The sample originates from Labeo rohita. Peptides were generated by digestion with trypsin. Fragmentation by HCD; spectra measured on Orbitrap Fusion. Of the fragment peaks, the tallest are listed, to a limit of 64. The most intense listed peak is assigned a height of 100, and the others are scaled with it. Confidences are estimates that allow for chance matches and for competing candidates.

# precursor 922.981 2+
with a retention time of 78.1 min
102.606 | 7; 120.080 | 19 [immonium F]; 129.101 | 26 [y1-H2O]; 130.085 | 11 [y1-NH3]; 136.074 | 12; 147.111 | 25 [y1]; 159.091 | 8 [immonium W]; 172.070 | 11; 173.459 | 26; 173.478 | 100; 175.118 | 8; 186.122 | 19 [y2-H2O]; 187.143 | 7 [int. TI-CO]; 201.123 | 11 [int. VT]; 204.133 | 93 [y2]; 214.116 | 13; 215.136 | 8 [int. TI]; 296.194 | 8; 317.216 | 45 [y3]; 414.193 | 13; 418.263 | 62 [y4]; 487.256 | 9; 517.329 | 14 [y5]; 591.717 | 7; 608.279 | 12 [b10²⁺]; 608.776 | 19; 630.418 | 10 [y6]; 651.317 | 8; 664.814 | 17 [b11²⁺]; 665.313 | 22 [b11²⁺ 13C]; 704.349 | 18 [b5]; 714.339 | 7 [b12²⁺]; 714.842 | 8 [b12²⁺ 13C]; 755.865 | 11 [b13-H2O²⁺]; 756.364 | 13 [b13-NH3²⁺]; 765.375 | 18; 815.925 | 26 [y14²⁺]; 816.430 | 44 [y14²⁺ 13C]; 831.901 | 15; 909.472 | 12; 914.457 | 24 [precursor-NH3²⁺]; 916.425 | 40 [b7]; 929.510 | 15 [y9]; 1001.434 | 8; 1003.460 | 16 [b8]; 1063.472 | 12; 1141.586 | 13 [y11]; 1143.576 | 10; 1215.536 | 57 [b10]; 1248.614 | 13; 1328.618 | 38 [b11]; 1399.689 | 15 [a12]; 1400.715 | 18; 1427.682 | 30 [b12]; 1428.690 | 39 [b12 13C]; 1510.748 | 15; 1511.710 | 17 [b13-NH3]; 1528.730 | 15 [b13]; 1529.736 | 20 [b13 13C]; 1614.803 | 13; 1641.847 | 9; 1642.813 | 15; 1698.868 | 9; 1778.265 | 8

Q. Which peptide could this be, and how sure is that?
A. VDFWRPDSPDLVTIGK
Est. probability: 99%

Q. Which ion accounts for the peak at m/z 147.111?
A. That peak, m/z 147.111, is y1: the last residue (K), charge 1+.